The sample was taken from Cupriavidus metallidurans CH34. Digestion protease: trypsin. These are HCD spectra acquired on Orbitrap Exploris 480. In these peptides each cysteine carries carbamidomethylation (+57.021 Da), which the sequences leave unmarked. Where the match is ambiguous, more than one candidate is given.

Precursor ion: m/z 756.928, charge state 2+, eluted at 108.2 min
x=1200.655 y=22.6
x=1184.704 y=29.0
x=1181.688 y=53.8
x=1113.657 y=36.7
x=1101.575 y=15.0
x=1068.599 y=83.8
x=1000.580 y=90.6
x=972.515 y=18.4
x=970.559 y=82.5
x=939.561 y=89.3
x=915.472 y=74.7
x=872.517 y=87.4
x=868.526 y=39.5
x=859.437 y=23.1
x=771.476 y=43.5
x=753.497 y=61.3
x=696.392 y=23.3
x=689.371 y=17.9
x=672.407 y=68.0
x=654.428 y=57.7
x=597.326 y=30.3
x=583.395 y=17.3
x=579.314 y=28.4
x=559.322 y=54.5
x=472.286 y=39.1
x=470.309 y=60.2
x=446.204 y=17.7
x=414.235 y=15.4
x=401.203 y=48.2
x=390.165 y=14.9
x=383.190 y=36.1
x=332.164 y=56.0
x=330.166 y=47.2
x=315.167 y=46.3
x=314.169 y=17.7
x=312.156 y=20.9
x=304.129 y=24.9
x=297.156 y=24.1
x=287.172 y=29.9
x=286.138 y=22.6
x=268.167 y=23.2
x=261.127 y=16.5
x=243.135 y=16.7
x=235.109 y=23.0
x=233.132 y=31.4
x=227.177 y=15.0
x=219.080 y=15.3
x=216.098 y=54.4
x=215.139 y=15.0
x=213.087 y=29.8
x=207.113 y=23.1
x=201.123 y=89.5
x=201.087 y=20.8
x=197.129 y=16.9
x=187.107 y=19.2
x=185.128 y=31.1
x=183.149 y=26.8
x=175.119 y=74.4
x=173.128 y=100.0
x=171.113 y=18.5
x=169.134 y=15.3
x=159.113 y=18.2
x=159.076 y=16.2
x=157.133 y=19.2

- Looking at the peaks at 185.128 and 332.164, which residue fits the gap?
  Observed 147.036, residue mass 147.035, matched to methionine (M) with oxidation.

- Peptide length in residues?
  It contains 14 residues.

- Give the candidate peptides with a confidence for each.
  #1 LAM[+15.9949]LEADVALPVVR 99%

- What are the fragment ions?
  157.133	a2
175.119	y1
185.128	b2
268.167	b3-64
286.138	internal ADV
314.169	internal LEA
332.164	b3
470.309	y4
583.395	y5
654.428	y6
753.497	y7
868.526	y8
939.561	y9
1068.599	y10
1181.688	y11
Probable co-eluting peptide: SAGVMVPDVATLVQK/2 at m/z 757.92, with b2 159.076, b3 216.098, b4 315.167, b5 446.204, y9 970.559